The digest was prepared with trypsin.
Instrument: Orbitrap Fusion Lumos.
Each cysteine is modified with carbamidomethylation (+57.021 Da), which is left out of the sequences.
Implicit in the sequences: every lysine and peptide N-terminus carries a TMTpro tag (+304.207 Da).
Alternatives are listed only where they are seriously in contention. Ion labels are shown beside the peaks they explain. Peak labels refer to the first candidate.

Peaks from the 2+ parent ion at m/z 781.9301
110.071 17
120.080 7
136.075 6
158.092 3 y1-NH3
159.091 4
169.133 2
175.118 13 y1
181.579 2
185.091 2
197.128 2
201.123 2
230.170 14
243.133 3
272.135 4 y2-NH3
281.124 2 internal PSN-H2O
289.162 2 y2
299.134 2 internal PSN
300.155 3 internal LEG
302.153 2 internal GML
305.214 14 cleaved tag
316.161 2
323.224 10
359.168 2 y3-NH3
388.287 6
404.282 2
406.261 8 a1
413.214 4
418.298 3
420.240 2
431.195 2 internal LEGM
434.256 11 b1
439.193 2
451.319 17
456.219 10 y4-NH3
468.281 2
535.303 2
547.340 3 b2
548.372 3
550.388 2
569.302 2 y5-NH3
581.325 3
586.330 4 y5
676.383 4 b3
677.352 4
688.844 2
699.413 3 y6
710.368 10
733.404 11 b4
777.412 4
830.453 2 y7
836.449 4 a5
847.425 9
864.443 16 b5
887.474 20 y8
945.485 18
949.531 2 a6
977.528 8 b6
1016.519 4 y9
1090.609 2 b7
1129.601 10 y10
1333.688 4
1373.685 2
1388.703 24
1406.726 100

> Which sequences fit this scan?
ELEGMLLPSNR
Reliability: 99%
Alternatives: none found